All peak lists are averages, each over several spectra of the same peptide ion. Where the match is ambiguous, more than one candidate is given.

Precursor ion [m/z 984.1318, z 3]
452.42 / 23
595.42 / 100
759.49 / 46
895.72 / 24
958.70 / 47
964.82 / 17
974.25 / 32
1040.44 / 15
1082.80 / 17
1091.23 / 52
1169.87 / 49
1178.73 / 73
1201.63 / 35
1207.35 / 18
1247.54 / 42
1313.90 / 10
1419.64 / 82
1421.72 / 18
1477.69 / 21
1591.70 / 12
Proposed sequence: [+304.2054]-FMC[+57.0215]QGGDFTAGN[+0.9840]GTGGESIYGSK[+304.2054] (very likely)
Mods: an iTRAQ 8-plex tag on the N-terminus, carbamidomethylation on C3, deamidation on N12 and an iTRAQ 8-plex tag on K23 | Share of listed intensity explained: 68% | Order not shown by the fragments: M2-F8, T9-A10, G11-N12, G13-T14, G15-E17, S18-Y20, S22-K23
Peak assignments: y3 +GSK[+304.2054] at 595.42, y6 +SIY at 958.70, y9 +GGE at 1201.63, b1 +[+304.2054]-F at 452.42, b8 at 1247.54, b10 +TA at 1419.64, b12 +GN[+0.9840] at 1591.70, b20^2+ at 1178.73, b21^2+ +G at 1207.35, b20-H2O^2+ at 1169.87, b18^2+ or y19^2+ at 1040.44

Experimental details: The sample was prepared from Arabidopsis thaliana. Frag. method: CID. MS2 resolution: low (0.5 m/z tolerance).